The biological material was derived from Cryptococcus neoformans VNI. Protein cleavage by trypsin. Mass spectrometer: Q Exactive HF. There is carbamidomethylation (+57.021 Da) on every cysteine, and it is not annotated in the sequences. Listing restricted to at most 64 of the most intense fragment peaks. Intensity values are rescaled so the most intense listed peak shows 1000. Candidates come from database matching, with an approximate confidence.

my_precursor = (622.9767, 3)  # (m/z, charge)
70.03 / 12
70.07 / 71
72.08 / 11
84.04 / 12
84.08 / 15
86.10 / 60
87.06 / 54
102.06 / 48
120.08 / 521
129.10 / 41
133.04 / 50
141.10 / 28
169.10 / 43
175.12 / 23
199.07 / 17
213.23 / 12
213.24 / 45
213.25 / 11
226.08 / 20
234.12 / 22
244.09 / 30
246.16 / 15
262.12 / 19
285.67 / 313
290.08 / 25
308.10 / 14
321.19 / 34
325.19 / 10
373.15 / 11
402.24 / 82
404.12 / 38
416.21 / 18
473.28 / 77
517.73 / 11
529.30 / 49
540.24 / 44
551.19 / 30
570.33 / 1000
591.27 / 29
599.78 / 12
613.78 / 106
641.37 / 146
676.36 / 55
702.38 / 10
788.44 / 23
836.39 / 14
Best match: KGTELFCENFAPAGVAR
Match confidence: 0.99
Calculated monoisotopic mass: 1865.9094 Da | Intensity explained: 93% | Backbone bonds with an ion: 11 of 16 | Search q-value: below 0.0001 | From protein: Chlorophyll synthesis pathway protein BchC (CNAG_01558, J9VU15) | Position in protein: 101-117 | Species: Cryptococcus neoformans
Ion assignments: y6 = 570.33, immonium F = 120.08, y6^2 = 285.67, y7 = 641.37, b10^2 = 613.78, y4 = 402.24, y5 = 473.28, immonium P = 70.07, immonium L/I = 86.10, b6 = 676.36, immonium N = 87.06, immonium C(cam) = 133.04, b5 = 529.30, immonium E = 102.06, b9^2 = 540.24, b2-17 = 169.10, int(CEN) = 404.12, y7^2 = 321.19, int(FCEN) = 551.19, int(EN) = 244.09, int(CE) = 290.08, y8 = 788.44, y1 = 175.12, int(NF-28) = 234.12, int(EN-18) = 226.08, int(NF) = 262.12, b4 = 416.21, y2 = 246.16, immonium K-17 = 84.08, b7 = 836.39, int(FC) = 308.10, immonium E-18 = 84.04, immonium V = 72.08, int(PAGV) = 325.19